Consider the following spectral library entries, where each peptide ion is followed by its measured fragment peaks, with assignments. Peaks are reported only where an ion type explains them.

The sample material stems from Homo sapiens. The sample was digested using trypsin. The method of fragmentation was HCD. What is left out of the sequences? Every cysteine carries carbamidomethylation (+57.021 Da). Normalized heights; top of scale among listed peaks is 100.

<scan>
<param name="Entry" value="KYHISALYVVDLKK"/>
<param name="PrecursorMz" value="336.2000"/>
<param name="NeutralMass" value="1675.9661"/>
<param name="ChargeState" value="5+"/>
<mass_to_charge>110.072 129.103 130.087 136.076 147.113 157.134 171.150 185.129 194.650 199.145 201.123 215.102 235.145 242.187 251.151 257.198 263.140 275.208 301.130 301.698 306.170 314.173 315.175 341.688 350.694 351.233 388.293 407.235 409.220 429.226 501.251 503.321 542.310 602.389 629.342 672.387 682.368 683.360 700.380 813.461</mass_to_charge>
<ab>9 36 4 100 8 7 17 5 11 5 4 5 21 6 7 3 6 12 4 15 11 4 12 17 24 11 16 16 3 10 3 47 4 36 3 4 3 4 22 9</ab>
<annotation>"imm. H" "y1-H2O" "y1-NH3" "imm. Y" "y1" "internal AL-CO" "internal VV-CO" "internal AL" "y3++" "internal VV" "internal IS" "internal VD" "internal YV-CO" "internal LK" "internal HI" "y2-H2O" "internal YV" "y2" "internal YH" "y5++" "b5-H2O++" "internal VVD" "b5++" "b6-H2O++" "b6++" "y6++" "y3" "b7++" "internal HISA" "b3" "internal YHIS" "y4" "b4" "y5" "b5" "a6" "b6-H2O" "b6-NH3" "b6" "b7"</annotation>
</scan>
Estimated probability: 0.99

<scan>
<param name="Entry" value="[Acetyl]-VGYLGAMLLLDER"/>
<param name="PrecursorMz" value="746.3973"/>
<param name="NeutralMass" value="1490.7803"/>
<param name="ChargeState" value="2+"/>
<mass_to_charge>136.076 158.092 175.119 199.108 242.151 286.151 304.162 316.167 334.176 362.171 419.188 475.256 514.263 532.275 603.313 645.357 734.355 758.443 889.479 960.519 1017.540 1130.622</mass_to_charge>
<ab>100 1 12 2 2 3 64 9 51 90 33 32 3 76 41 34 20 27 22 13 47 11</ab>
<annotation>"imm. Y" "y1-NH3" "y1" "b2" "internal LGA" "y2-H2O" "y2" "internal AML" "a3" "b3" "y3" "b4" "b5-H2O" "b5" "b6" "y5" "b7" "y6" "y7" "b9" "y9" "y10"</annotation>
</scan>
Estimated probability: 0.99